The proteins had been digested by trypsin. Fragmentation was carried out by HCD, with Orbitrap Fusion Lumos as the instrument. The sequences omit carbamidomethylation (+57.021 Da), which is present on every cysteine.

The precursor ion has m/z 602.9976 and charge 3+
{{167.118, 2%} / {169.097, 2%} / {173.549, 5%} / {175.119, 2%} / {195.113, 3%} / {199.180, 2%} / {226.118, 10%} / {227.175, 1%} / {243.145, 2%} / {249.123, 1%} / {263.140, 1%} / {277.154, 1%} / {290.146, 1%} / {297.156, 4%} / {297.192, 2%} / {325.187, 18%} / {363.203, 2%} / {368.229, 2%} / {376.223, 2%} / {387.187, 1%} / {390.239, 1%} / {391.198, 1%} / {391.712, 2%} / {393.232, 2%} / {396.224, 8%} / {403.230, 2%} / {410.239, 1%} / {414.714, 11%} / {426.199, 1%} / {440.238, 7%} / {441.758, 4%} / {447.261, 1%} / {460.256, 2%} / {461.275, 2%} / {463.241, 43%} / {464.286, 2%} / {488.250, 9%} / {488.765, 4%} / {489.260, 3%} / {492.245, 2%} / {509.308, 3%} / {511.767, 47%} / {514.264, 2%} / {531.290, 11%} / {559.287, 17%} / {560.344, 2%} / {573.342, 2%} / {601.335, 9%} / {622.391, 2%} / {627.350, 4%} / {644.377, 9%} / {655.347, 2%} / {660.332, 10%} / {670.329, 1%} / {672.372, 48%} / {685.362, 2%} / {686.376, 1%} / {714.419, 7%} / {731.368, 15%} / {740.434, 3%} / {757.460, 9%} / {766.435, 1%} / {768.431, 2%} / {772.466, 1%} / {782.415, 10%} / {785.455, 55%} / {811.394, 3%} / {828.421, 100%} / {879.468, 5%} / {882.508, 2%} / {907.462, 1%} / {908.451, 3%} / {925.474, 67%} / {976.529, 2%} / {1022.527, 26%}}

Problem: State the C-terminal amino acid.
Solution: Arginine [R].

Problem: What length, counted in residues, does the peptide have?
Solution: Peptide length = 16 residues.

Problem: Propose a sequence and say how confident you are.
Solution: APQVYILPPPAEQLS[+27.9949]R
P(correct): 90%

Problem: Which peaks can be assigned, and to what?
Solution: {"y1": 175.119, "y2": 290.146, "y3": 403.230, "y4": 531.290, "y5": 660.332, "y6": 731.368, "y7": 828.421, "y7(2+)": 414.714, "y8": 925.474, "y8(2+)": 463.241, "y9": 1022.527, "y9(2+)": 511.767, "b2": 169.097, "b3": 297.156, "b4": 396.224, "b5": 559.287, "b6": 672.372, "b7": 785.455, "b8": 882.508, "y4-NH3": 514.264, "y7-NH3": 811.394, "y8-H2O": 907.462, "y8-NH3": 908.451, "b6-NH3": 655.347, "b7-NH3": 768.431, "a4": 368.229, "a6": 644.377, "a7": 757.460, "internal-PP-CO": 167.118, "internal-PP": 195.113, "internal-IL-CO": 199.180, "internal-PQ": 226.118, "internal-IL": 227.175, "internal-VY": 263.140, "internal-YI": 277.154, "internal-PQV": 325.187, "internal-PPPA": 363.203, "internal-VYI": 376.223, "internal-YIL": 390.239, "internal-QVY": 391.198, "internal-PAEQ": 426.199, "internal-PQVY": 488.250, "internal-PPPAE": 492.245, "internal-PQVYI": 601.335, "internal-PQVYIL": 714.419}

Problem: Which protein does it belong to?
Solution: Immunoglobulin heavy constant gamma 2B (Ighg2b, P01867), residues 233 to 248; number of other genes with the same peptide: 3.

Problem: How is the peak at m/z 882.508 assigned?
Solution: m/z 882.508 is identified as b8, representing the first 8 residues (APQVYILP), charge 1+.

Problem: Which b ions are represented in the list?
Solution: b2, b3, b4, b5, b6, b7 and b8.

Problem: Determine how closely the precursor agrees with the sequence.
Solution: Against the calculated m/z of 602.9965, the error is +1.9 ppm.